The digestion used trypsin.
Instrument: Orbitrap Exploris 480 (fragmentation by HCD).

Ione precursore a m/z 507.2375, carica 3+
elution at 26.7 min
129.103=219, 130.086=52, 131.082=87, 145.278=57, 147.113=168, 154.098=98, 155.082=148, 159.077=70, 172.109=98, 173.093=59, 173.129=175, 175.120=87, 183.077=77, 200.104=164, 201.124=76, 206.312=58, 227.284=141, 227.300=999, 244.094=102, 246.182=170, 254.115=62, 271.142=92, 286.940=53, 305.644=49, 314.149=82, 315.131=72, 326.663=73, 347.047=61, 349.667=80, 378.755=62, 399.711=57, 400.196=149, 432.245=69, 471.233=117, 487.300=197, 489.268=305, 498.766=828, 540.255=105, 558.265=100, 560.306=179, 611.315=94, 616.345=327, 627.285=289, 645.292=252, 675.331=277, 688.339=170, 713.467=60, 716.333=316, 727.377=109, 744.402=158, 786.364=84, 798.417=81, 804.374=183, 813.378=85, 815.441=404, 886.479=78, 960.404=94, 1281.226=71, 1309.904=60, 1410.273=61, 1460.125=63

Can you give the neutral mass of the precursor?
Neutral mass = 3 × (m/z − 1.00728) = 1518.691 Da.

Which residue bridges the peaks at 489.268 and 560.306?
The residue matching the gap of 71.038 is alanine (A), residue mass 71.037.

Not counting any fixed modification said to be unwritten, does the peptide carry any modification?
Yes. Reportable: deamidation on N9.

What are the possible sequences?
RQDASSAEN[Deamidated]AGGEVK
Reliability: 99%

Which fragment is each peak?
y1-H2O 129.103
y1-NH3 130.086
y1 147.113
int N[Deamidated]AG 244.094
y2 246.182
b6-H2O^2 314.149
int QDA 315.131
b7-H2O^2 349.667
b3 400.196
y4 432.245
b4 471.233
y5 489.268
b5-H2O 540.255
b5 558.265
y6 560.306
b6-H2O 627.285
b6 645.292
y7 675.331
a7 688.339
b7 716.333
y8-H2O 786.364
y8 804.374
b9 960.404

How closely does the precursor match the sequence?
Referenced to the computed m/z of 507.2376, the error is -0.2 ppm.

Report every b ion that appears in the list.
b3, b4, b5, b6, b7 and b9.